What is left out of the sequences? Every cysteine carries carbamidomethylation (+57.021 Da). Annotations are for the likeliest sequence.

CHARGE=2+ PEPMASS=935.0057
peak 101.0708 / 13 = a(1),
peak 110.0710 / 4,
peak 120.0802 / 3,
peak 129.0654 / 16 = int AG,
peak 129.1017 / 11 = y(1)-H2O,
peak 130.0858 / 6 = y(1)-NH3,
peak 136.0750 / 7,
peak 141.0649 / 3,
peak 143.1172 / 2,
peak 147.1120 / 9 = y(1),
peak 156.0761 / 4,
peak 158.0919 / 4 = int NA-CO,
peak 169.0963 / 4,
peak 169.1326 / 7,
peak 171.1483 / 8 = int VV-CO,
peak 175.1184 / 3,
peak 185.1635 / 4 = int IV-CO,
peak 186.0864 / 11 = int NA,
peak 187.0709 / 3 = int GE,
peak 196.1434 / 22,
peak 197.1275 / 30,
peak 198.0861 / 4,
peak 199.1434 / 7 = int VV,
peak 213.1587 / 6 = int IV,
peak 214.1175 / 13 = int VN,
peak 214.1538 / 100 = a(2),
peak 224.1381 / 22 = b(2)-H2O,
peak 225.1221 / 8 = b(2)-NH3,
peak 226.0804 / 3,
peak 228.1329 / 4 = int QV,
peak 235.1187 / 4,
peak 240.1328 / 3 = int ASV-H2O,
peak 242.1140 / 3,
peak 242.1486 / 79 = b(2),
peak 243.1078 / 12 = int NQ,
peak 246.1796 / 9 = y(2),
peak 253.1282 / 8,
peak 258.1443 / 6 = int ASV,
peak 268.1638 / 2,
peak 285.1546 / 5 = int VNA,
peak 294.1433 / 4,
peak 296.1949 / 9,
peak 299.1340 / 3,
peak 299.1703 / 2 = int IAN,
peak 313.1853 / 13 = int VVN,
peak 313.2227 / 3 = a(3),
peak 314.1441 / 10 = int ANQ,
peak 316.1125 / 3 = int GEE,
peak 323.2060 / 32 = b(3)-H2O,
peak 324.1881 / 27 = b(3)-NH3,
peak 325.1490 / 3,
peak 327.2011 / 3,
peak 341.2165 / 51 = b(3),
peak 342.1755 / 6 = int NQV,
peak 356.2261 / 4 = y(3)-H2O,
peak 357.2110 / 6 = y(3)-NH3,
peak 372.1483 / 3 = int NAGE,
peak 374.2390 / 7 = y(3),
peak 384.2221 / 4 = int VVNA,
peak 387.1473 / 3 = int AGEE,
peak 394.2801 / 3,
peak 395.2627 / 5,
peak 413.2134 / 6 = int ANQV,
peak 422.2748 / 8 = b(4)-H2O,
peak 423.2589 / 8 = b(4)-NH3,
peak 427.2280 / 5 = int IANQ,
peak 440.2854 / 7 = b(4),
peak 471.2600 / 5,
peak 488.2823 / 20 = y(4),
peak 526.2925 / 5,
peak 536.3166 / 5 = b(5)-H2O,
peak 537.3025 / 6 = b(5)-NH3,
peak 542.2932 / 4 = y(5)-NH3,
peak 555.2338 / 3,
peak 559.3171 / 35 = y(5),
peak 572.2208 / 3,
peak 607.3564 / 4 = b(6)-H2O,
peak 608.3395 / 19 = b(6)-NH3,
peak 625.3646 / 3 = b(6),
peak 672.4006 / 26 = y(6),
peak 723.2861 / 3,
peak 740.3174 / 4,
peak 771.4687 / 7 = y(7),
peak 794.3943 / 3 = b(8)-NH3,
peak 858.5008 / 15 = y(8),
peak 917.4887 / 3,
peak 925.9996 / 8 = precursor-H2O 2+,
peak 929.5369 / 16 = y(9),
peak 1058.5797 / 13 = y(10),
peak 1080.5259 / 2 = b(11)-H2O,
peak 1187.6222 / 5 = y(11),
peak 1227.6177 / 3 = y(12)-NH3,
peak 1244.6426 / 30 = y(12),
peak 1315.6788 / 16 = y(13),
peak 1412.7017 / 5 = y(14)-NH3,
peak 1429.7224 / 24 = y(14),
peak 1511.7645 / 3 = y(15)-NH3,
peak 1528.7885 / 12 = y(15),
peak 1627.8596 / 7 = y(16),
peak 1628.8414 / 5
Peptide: QIVVNAGEEASVIANQVK 99%
Molecular formula: C80H137N23O28; Error: -1.9 ppm; Bonds covered: 16 of 17; Residues the ladder does not order: Q1-I2

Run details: The sample was digested using trypsin. Instrument = Q Exactive HF; fragmentation = HCD.